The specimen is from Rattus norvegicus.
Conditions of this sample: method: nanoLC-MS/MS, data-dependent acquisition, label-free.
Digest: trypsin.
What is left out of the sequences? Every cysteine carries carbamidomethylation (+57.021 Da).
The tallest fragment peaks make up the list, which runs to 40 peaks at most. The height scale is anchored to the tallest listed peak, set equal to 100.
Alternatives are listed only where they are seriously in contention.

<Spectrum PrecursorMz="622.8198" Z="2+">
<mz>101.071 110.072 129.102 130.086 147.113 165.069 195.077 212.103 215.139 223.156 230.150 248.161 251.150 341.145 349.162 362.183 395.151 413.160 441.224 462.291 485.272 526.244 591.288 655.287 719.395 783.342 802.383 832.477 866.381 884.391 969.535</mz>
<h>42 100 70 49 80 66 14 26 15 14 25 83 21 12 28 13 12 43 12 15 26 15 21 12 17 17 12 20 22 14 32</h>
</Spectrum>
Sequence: M[Oxidation]QHLEQTLTK
Certainty: firm
Modified residues: oxidation on M1
Formula: C52H89N15O18S
Error: +1.6 ppm
Intensity explained: 87%
Bonds covered: 8 of 9
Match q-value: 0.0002
Ions assigned:
- immonium H, 110.072
- y2, 248.161
- y1, 147.113
- y1-H2O, 129.102
- y1-NH3, 130.086
- b3, 413.160
- immonium Q, 101.071
- y8, 969.535
- b3-CH4SO, 349.162
- b2-CH4SO, 212.103
- y8^2, 485.272
- y2-H2O, 230.150
- b7-H2O, 866.381
- internal HL, 251.150
- b5-CH4SO, 591.288
- y7, 832.477
- y6, 719.395
- b6, 783.342
- b4, 526.244
- internal TL, 215.139
- y4, 462.291
- b7, 884.391
- internal HL-CO, 223.156
- b5, 655.287
- b3-H2O, 395.151